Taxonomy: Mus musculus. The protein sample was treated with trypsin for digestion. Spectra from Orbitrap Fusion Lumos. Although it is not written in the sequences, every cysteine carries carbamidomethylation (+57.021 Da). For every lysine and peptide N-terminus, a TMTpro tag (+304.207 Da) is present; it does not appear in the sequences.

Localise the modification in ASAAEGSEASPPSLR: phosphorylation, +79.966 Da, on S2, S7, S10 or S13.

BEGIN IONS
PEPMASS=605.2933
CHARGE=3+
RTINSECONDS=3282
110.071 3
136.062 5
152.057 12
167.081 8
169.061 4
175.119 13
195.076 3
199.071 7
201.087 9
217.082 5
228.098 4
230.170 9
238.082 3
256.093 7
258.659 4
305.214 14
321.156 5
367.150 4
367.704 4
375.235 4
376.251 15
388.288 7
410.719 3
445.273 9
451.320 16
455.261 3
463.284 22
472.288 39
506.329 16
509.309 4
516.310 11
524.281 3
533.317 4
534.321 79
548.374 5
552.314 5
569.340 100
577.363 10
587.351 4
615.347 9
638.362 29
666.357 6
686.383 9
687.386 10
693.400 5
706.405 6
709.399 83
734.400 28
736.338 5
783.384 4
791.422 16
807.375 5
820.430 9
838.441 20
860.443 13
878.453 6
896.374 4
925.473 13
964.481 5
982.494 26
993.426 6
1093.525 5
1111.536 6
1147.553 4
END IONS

Looking at y6 at 736.338, y7 at 807.375 and b7 at 878.453, the match is with S10, not with S7. Modification at S10 explains y3 at 375.235, y4 at 472.288 and y5 at 569.340; modification at S13 does not. It is S10, and not S2, that fits b2 at 463.284, b3 at 534.321 and b5 at 734.400. Site = S10; peptide = ASAAEGSEAS(ph)PPSLR.

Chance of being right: 0.99
Fragment annotation: y1 175.119 | y3 375.235 | y4 472.288 | y5 569.340 | y6 736.338 | y7 807.375 | b1 376.251 | b2 463.284 | b3 534.321 | b5 734.400 | b6 791.422 | b7 878.453 | y4-NH3 455.261 | y5-NH3 552.314 | y6-H3PO4 638.362 | y7-H3PO4 709.399 | y8-H3PO4 838.441 | y9-H3PO4 925.473 | y10-H3PO4 982.494 | y11-H3PO4 1111.536 | b2-H2O 445.273 | b3-H2O 516.310 | b4-H2O 587.351 | b7-H2O 860.443 | b10-H3PO4 1147.553 | a3 506.329 | a5 706.405 | int SE-H2O 199.071 | int AE 201.087 | int SE 217.082 | cleaved tag 305.214